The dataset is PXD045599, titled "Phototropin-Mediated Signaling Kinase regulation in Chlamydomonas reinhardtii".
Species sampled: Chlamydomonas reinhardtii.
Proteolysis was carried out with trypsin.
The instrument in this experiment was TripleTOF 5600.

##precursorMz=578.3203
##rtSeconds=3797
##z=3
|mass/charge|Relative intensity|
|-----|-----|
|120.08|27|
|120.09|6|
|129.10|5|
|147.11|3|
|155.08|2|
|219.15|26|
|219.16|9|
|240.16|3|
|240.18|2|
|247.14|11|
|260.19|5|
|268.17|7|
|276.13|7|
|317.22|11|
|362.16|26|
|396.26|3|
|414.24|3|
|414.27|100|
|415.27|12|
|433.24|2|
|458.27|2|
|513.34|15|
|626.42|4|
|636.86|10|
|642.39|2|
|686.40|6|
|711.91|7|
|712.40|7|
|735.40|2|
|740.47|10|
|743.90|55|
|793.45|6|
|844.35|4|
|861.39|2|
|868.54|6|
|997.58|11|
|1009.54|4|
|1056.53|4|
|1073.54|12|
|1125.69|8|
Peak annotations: y1 +K at 147.11, y2 +I at 260.19, y3 +G at 317.22, y4 +P at 414.27, y5 +V at 513.34, y6 +I at 626.42, y7 +N at 740.47, y8 +Q at 868.54, y9 +E at 997.58, y11^2 +M(ox)K at 636.86, y12^2 +V at 686.40, y13^2 +D at 743.90, y14^2 +V at 793.45, b2 +FV at 247.14, y4-H2O at 396.26, a2 at 219.15, internal-PGI at 268.17, immonium F at 120.08
ID: FVDVM(ox)KEQNIVPGIK
Assignment confidence: almost certain, 99%
Modifications: oxidation on M5 | Elemental formula: C78H129N19O23S | Mass error: +9.3 ppm | Backbone bonds with an ion: 13 of 14 | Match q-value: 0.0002 | Protein match: Fructose-bisphosphate aldolase 1, chloroplastic (ALDCHL, Q42690) | Position in protein: 111-125 | Organism: Chlamydomonas reinhardtii